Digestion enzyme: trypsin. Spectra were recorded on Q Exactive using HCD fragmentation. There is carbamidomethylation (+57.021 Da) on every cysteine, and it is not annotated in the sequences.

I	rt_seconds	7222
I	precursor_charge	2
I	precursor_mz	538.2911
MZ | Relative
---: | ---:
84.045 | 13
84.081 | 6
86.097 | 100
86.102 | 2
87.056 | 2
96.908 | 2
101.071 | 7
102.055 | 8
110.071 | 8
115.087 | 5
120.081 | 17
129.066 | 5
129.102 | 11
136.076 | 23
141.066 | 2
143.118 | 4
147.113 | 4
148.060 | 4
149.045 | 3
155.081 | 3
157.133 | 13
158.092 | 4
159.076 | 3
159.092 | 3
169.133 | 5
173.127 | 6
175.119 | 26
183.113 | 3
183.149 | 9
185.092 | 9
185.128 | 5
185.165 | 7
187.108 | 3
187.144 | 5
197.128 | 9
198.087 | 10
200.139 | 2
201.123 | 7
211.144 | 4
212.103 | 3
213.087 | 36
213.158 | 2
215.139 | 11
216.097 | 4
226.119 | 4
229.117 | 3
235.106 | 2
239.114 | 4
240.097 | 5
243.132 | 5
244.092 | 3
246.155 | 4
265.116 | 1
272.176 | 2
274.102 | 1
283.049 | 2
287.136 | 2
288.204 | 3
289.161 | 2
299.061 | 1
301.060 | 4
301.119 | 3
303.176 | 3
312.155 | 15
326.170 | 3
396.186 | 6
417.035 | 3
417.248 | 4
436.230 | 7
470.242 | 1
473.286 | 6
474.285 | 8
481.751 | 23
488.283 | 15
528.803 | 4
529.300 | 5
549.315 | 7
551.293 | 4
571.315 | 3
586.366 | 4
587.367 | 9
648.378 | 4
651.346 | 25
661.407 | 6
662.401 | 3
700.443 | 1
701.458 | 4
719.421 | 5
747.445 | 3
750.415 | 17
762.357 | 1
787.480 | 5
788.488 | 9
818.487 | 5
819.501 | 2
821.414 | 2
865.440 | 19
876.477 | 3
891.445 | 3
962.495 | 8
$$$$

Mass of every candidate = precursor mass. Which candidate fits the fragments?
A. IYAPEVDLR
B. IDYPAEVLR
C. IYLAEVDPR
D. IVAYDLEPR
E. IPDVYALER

Option E: IPDVYALER. Totals of matched b and y ions: 4 for A, 5 for B, 4 for C, 5 for D and 10 for E.

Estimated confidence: secure
Marked peaks: [(84.05, "immonium E-18"), (86.10, "immonium L/I"), (102.06, "immonium E"), (136.08, "immonium Y"), (158.09, "y(1)-17"), (175.12, "y(1)"), (183.15, "a(2)"), (211.14, "b(2)"), (287.14, "y(2)-17"), (312.16, "internal-PDV"), (326.17, "b(3)"), (417.25, "y(3)"), (481.75, "y(8)^2"), (488.28, "y(4)"), (651.35, "y(5)"), (750.42, "y(6)"), (865.44, "y(7)"), (962.50, "y(8)")]